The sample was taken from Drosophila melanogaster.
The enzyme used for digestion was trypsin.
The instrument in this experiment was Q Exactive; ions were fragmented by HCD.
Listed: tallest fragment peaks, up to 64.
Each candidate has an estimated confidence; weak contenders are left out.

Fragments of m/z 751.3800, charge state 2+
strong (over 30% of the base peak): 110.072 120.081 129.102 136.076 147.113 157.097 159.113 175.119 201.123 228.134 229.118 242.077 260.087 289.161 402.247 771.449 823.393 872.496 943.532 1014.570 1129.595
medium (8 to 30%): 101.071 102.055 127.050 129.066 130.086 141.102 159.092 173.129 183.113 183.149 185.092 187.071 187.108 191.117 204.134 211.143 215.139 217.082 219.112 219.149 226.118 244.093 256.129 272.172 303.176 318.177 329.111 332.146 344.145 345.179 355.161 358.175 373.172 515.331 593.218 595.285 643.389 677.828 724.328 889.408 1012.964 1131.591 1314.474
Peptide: GSDLDAATQQLLNR
Reliability: 90%
PTMs: none
Chemical formula: C61H104N20O24
Explained intensity: 41%
Backbone bonds with an ion: 11 of 13
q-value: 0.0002
Source protein: ATP synthase subunit alpha, mitochondrial (blw, P35381)
Position in protein: 449-462
Protein's organism: Drosophila melanogaster
Peptide ends: one end was not made by the enzyme
Ions assigned: 175.119: y1, 289.161: y2, 402.247: y3, 515.331: y4, 643.389: y5, 771.449: y6, 872.496: y7, 943.532: y8, 1014.570: y9, 1129.595: y10, 260.087: b3, 373.172: b4, 127.050: b2-H2O, 242.077: b3-H2O, 355.161: b4-H2O, 345.179: a4, 344.145: internal DLD, 358.175: internal TQQ, 101.071: immonium Q